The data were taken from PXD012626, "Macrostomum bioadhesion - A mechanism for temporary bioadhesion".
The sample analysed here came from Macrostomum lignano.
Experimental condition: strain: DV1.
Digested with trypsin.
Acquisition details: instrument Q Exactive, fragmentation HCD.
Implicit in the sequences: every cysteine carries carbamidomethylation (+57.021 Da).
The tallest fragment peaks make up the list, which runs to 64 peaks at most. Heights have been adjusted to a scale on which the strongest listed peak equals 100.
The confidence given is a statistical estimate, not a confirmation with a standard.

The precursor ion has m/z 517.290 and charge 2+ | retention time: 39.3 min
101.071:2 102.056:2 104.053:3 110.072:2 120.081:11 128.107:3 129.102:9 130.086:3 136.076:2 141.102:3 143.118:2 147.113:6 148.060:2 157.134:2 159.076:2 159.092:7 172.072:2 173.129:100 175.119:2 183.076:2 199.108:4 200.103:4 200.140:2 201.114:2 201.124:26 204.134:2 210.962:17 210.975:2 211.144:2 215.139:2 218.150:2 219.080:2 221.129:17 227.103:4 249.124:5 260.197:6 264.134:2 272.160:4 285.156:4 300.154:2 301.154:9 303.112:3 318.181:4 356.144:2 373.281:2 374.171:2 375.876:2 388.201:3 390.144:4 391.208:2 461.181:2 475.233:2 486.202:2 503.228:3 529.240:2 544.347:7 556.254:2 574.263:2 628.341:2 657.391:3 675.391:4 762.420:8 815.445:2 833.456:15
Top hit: SLASMGNILK
Match probability: 99%
Molecular formula: C44H80N12O14S; Monoisotopic mass: 1032.5638 Da; Share of listed intensity explained: 59%; Bond coverage: 7 of 9; Observed mass: 1032.565 Da; Residues whose order the peaks leave open: S1-L2, G6-N7
Explained peaks: 147.113: y1+, 260.197: y2+, 373.281: y3+, 544.347: y5+, 675.391: y6+, 762.420: y7+, 833.456: y8+, 201.124: b2+, 272.160: b3+, 129.102: y1-H2O+, 130.086: y1-NH3+, 815.445: y8-H2O+, 529.240: b6-H2O+, 173.129: a2+, 159.076: internal-AS, 172.072: internal-GN, 219.080: internal-SM, 285.156: internal-GNI, 303.112: internal-MGN, 390.144: internal-SMGN, 104.053: immonium M